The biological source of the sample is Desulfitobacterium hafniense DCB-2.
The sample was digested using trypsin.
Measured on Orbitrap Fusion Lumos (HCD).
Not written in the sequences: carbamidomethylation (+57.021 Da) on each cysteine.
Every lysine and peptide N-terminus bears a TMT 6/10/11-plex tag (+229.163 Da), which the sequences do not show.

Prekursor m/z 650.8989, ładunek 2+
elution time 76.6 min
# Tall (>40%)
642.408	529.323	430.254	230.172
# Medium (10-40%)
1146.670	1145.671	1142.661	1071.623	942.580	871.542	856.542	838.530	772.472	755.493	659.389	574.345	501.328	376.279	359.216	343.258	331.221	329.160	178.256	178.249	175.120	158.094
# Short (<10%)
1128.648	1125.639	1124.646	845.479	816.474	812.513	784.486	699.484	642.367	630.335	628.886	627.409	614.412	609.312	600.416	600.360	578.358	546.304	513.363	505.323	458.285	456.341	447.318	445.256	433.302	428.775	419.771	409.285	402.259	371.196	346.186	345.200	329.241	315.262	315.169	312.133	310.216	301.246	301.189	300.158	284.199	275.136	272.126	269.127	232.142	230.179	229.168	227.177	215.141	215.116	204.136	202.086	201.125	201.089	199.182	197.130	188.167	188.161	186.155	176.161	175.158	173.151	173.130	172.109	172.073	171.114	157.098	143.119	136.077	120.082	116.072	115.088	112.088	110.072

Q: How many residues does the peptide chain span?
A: Residue count: 10.

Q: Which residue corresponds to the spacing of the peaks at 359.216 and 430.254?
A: Difference 71.038, in line with alanine (A) (residue mass 71.037).

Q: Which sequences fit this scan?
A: EAVIITVNGR (confidence 99%)

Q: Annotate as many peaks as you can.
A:
- 112.088: imm. R-NH3
- 143.119: int AV-CO
- 158.094: y1-NH3+
- 171.114: int AV
- 172.073: int NG
- 173.130: int TV-CO
- 175.120: y1+
- 197.130: int IT-H2O
- 199.182: int II-CO
- 201.125: int TV
- 215.116: y2-NH3+
- 215.141: int IT
- 227.177: int II
- 230.172: tag ion
- 232.142: y2+
- 284.199: int AVI
- 315.169: int TVN
- 329.160: y3-NH3+
- 331.221: a1+
- 346.186: y3+
- 359.216: b1+
- 402.259: a2+
- 430.254: b2+
- 445.256: y4+
- 501.328: a3+
- 529.323: b3+
- 546.304: y5+
- 614.412: a4+
- 642.367: y6-NH3+
- 642.408: b4+
- 659.389: y6+
- 755.493: b5+
- 772.472: y7+
- 838.530: b6-H2O+
- 856.542: b6+
- 871.542: y8+
- 942.580: y9+

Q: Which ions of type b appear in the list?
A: b1, b2, b3, b4, b5 and b6.

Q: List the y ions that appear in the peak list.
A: y1, y2, y3, y4, y5, y6, y7, y8 and y9.

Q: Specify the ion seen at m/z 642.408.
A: At m/z 642.408 the ion is b4+, which denotes the first 4 residues (EAVI), charge 1+.

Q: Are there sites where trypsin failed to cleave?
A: Missed cleavages: none.